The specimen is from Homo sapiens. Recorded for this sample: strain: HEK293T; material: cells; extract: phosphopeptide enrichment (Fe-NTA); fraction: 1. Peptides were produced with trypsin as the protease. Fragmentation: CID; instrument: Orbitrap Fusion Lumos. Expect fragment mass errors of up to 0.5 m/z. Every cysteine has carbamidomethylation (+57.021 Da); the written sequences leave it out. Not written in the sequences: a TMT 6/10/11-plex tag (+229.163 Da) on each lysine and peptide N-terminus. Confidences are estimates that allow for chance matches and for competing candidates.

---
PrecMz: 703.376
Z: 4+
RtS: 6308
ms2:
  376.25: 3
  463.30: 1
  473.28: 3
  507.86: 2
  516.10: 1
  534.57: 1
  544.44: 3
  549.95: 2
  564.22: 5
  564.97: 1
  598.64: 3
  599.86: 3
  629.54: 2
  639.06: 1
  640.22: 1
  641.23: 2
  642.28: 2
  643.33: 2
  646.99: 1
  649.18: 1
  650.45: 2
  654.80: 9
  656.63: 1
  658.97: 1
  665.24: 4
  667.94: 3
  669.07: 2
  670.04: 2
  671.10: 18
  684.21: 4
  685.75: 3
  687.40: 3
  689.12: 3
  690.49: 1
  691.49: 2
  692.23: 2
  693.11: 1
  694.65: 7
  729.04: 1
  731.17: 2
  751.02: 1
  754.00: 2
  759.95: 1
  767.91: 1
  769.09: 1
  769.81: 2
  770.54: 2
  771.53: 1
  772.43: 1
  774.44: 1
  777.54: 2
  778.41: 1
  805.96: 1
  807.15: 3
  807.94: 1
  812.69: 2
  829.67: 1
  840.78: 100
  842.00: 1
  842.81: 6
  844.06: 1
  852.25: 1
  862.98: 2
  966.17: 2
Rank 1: AVQLMQQVASNGATLPSALS[+79.9663]ASK
Conf.: speculative, 30%
Other candidates: AVQLMQQVASNGATLPS[+79.9663]ALSASK [speculative, 30%]; AVQLMQQVASNGAT[+79.9663]LPSALSASK [speculative, 20%]; something unlisted [speculative, 20%]
Positional isomers that this scan does not fully resolve.
Neutral mass: 2809.475 Da
Peak labels under the best match: 376.25 [y1], 807.15 [y14^2+]